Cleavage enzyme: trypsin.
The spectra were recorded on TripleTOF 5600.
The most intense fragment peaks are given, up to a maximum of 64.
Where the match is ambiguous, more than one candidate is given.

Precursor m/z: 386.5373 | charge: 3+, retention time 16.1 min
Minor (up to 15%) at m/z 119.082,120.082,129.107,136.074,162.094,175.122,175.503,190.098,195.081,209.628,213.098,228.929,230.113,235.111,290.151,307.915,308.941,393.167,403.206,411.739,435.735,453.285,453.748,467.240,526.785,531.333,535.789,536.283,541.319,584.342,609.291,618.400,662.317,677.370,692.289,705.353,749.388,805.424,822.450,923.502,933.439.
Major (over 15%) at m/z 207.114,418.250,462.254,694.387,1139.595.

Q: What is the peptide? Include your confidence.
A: SFTQYLKDR
Confidence: 99%
Next best: none

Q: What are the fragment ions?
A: 175.122 is y1 | 290.151 is y2 | 418.250 is y3 | 209.628 is y3 2+ | 531.333 is y4 | 694.387 is y5 | 822.450 is y6 | 411.739 is y6 2+ | 923.502 is y7 | 462.254 is y7 2+ | 535.789 is y8 2+ | 235.111 is b2 | 677.370 is y5-NH3 | 805.424 is y6-NH3 | 403.206 is y6-NH3 2+ | 453.748 is y7-NH3 2+ | 526.785 is y8-H2O 2+ | 207.114 is a2 | 120.082 is immonium F | 136.074 is immonium Y

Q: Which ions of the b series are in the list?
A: b2.

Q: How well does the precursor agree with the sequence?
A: m/z calculated: 386.5365. Resulting error: +2.1 ppm.

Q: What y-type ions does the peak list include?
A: y1, y2, y3, y4, y5, y6, y7 and y8.